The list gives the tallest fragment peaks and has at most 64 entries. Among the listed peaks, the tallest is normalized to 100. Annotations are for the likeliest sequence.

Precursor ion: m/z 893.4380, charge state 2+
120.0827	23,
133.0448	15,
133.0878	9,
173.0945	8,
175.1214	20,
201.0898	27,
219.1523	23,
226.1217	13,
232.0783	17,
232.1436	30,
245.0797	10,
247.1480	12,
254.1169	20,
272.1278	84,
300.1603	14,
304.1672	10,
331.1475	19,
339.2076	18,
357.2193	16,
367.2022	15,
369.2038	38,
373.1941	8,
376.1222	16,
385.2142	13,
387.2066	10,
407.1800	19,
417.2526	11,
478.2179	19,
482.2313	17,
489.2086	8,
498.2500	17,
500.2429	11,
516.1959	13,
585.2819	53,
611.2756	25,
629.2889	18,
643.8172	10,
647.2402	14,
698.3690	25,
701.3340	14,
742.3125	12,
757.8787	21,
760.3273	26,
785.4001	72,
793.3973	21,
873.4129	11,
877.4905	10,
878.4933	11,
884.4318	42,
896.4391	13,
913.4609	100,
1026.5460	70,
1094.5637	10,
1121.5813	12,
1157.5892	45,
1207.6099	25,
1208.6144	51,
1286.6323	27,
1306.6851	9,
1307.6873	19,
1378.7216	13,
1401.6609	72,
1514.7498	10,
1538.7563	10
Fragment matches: a2 at 173.0945, y1 at 175.1214, b2 at 201.0898, y2 at 232.1436, int DE at 245.0797, b3-H2O at 254.1169, b3 at 272.1278, int AID at 300.1603, a4 at 357.2193, b4-H2O at 367.2022, y3 at 369.2038, int MIQ at 373.1941, int DEM at 376.1222, b4 at 385.2142, b5-H2O at 482.2313, int IDEM at 489.2086, y4 at 498.2500, b5 at 500.2429, y5 at 585.2819, b6-H2O at 611.2756, b6 at 629.2889, y11++ at 643.8172, y6 at 698.3690, y12++ at 701.3340, b7-H2O at 742.3125, y13++ at 757.8787, b7 at 760.3273, y7 at 785.4001, y14++ at 793.3973, b8 at 873.4129, parent-H2O++ at 884.4318, y8-NH3 at 896.4391, y8 at 913.4609, y9 at 1026.5460, y10 at 1157.5892, y11 at 1286.6323, y12 at 1401.6609, y13 at 1514.7498
Best match: EAAIDEMIQSLSEHGR 0.99
Mods: none
Calculated mass: 1784.8363 Da
Error: +14.1 ppm
Explained intensity: 72%
Bonds covered: 14 of 15
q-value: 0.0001
Neutral mass: 1784.861 Da
Residues the ladder does not order: E1-A2

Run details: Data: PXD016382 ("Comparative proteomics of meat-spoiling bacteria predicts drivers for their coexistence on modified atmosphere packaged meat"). Sample conditions: material: bacterial cells; medium: meat simulation medium; time: exponential growth phase. Enzyme used for proteolysis: trypsin. Instrument = Q Exactive HF-X; fragmentation = HCD.